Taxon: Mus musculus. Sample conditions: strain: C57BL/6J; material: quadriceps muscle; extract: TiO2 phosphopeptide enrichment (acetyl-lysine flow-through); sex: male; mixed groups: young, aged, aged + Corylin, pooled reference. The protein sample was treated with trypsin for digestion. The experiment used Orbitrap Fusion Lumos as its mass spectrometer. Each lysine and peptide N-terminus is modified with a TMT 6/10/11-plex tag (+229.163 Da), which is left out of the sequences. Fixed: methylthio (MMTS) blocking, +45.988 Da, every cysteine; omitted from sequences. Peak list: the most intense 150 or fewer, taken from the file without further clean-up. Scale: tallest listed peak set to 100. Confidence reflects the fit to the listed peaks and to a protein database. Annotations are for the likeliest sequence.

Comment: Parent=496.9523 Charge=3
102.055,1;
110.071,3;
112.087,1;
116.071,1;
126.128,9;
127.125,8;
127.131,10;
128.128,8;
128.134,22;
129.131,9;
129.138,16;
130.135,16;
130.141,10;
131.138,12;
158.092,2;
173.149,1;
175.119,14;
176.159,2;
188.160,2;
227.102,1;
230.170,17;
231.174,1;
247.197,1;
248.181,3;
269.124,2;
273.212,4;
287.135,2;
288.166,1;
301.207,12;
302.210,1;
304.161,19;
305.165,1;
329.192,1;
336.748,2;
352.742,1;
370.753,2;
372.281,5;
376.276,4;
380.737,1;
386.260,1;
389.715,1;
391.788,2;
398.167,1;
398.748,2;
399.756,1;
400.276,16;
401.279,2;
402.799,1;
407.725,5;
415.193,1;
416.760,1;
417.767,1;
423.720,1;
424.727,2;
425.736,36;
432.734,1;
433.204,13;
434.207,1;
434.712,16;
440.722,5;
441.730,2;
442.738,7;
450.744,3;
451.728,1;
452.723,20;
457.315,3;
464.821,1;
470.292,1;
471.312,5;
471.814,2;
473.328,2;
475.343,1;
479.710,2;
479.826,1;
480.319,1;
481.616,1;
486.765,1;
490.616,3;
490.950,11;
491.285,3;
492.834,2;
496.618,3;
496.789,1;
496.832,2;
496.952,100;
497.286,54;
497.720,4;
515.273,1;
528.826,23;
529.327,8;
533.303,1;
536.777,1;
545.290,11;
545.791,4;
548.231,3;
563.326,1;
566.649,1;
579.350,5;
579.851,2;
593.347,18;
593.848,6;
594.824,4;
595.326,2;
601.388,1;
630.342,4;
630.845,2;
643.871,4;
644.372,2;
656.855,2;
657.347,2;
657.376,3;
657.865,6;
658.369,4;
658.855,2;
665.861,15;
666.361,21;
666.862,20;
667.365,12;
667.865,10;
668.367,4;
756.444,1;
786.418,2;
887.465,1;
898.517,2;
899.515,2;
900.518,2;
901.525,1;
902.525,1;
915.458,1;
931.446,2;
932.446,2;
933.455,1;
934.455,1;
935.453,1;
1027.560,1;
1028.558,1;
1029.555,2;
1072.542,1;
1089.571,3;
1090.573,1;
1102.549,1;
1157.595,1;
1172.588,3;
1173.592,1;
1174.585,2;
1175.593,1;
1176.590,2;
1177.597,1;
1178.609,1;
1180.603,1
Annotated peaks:
175.119,y1 +R
304.161,y2 +E
433.204,y3 +E
548.231,y4 +N[+0.9840]
1089.571,y7 +PSK
545.290,y7^2
594.824,y8^2 +V
301.207,b1 +A
400.276,b2 +V
471.312,b5^2 +PSK
528.826,b6^2 +N[+0.9840]
593.347,b7^2 +E
657.865,b8^2 +E
158.092,y1-17
287.135,y2-17
415.193,y3-18
1072.542,y7-17
536.777,y7-17^2
273.212,a1
372.281,a2
490.950,precursor-18^3
496.952,precursor^3
657.376,internal-PSKN[+0.9840]
786.418,internal-PSKN[+0.9840]E
915.458,internal-PSKN[+0.9840]EE
102.055,immonium E
112.087,immonium R-17
230.170,intact tag
126.128,reporter
127.125,reporter
127.131,reporter
128.128,reporter
128.134,reporter
129.131,reporter
129.138,reporter
130.135,reporter
130.141,reporter
131.138,reporter
231.174,intact tag 13C
302.210,b1 13C
305.165,y2 13C
401.279,b2 13C
434.207,y3 13C
471.814,b5^2 13C
491.285,precursor-18^3 13C
497.286,precursor^3 13C
529.327,b6^2 13C
545.791,y7^2 13C
593.848,b7^2 13C
595.326,y8^2 13C
658.369,b8^2 13C
1090.573,y7 13C
Assignment: AVPSKN[+0.9840]EER - 0.99
Monoisotopic mass: 1487.8350 Da
Explained intensity: 62%
Neutral mass: 1487.835 Da